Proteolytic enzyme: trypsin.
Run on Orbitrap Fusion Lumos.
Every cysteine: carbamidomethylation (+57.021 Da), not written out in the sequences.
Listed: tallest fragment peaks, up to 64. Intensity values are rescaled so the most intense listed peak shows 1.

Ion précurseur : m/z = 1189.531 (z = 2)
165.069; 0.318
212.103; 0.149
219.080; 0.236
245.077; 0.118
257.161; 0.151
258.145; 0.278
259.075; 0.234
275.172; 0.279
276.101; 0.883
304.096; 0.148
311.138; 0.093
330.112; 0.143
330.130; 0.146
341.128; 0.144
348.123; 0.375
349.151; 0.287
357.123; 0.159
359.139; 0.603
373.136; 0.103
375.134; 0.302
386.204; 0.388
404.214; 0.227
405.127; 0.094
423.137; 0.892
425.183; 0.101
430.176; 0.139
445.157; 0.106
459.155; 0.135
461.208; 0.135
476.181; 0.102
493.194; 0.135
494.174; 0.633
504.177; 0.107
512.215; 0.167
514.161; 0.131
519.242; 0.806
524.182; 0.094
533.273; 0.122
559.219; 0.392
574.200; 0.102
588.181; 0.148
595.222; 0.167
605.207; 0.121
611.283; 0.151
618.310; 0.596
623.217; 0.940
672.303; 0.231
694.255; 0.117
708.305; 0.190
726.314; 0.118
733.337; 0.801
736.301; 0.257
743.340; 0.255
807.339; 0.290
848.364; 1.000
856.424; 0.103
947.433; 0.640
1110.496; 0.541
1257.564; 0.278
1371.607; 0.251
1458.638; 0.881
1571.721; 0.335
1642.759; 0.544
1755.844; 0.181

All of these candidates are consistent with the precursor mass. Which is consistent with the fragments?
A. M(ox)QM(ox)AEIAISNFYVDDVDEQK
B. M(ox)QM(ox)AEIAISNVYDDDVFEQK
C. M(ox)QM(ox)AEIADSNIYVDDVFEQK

M(ox)QM(ox)AEIAISNFYVDDVDEQK, option A.

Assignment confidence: 0.99
Annotation: 212.103 -> b2-CH4SO, 219.080 -> internal M(ox)A, 245.077 -> internal DE, 257.161 -> y2-H2O, 258.145 -> y2-NH3, 259.075 -> b2-NH3, 275.172 -> y2, 276.101 -> b2, 311.138 -> internal FY, 330.112 -> internal M(ox)AE-H2O, 330.130 -> internal VDD, 348.123 -> internal M(ox)AE, 349.151 -> internal SNF, 359.139 -> b3-CH4SO, 373.136 -> internal DEQ, 386.204 -> y3-H2O, 404.214 -> y3, 405.127 -> b3-H2O, 423.137 -> b3, 425.183 -> internal NFY, 430.176 -> b4-CH4SO, 445.157 -> internal DDVD, 461.208 -> internal M(ox)AEI, 476.181 -> internal QM(ox)AE, 493.194 -> internal YVDD, 494.174 -> b4, 512.215 -> internal SNFY, 519.242 -> y4, 559.219 -> b5-CH4SO, 595.222 -> a5, 605.207 -> b5-H2O, 618.310 -> y5, 623.217 -> b5, 672.303 -> b6-CH4SO, 708.305 -> a6, 733.337 -> y6, 736.301 -> b6, 743.340 -> b7-CH4SO, 807.339 -> b7, 848.364 -> y7, 856.424 -> b8-CH4SO, 947.433 -> y8, 1110.496 -> y9, 1257.564 -> y10, 1371.607 -> y11, 1458.638 -> y12, 1571.721 -> y13, 1642.759 -> y14, 1755.844 -> y15